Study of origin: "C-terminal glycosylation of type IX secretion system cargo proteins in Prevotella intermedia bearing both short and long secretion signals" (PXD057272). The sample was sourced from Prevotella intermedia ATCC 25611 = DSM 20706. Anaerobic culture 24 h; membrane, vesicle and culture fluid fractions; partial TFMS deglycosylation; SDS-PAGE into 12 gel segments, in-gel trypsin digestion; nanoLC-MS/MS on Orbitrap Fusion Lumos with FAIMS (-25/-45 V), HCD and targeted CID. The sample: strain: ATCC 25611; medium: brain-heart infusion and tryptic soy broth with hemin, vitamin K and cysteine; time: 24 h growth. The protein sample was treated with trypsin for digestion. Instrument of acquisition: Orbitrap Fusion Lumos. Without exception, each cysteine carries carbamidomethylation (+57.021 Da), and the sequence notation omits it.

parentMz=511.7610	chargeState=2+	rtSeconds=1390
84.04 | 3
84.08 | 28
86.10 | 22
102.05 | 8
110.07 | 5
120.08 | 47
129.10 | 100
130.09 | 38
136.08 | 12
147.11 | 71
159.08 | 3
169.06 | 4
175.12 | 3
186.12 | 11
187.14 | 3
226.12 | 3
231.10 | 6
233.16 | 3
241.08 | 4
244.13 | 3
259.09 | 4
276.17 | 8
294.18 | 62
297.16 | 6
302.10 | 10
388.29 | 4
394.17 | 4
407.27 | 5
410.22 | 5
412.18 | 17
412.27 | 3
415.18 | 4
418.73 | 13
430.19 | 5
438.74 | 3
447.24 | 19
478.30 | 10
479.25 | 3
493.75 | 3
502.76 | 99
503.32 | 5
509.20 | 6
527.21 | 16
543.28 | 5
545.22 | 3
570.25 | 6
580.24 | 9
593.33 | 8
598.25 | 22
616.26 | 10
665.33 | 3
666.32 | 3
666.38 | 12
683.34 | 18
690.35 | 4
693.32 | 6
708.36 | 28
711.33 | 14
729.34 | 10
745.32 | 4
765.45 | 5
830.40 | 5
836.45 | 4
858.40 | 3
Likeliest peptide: EGKDDAIFK - near certain
Modified residues: none | Formula: C45H71N11O16 | Theoretical neutral mass: 1021.5080 Da | Cleavages seen: 8 of 8
Assigned peaks: 147.11 is y1, 294.18 is y2, 407.27 is y3, 478.30 is y4, 593.33 is y5, 708.36 is y6, 836.45 is y7, 418.73 is y7++, 447.24 is y8++, 430.19 is b4, 545.22 is b5, 616.26 is b6, 729.34 is b7, 129.10 is y1-H2O, 130.09 is y1-NH3, 276.17 is y2-H2O, 690.35 is y6-H2O, 410.22 is y7-NH3++, 169.06 is b2-H2O, 297.16 is b3-H2O, 412.18 is b4-H2O, 527.21 is b5-H2O, 598.25 is b6-H2O, 711.33 is b7-H2O, 858.40 is b8-H2O, 102.05 is a1, 159.08 is a2, 502.76 is precursor-H2O++, 186.12 is int(GK), 244.13 is int(KD), 302.10 is int(DDA), 415.18 is int(DDAI), 84.04 is Imm-E-H2O, 84.08 is Imm-K-NH3, 86.10 is Imm-L/I, 120.08 is Imm-F
Further peaks fit a co-eluting peptide: EEVYDKIK [z=2] - 259.09 is b2, 388.29 is y3, 503.32 is y4, 666.38 is y5, 765.45 is y6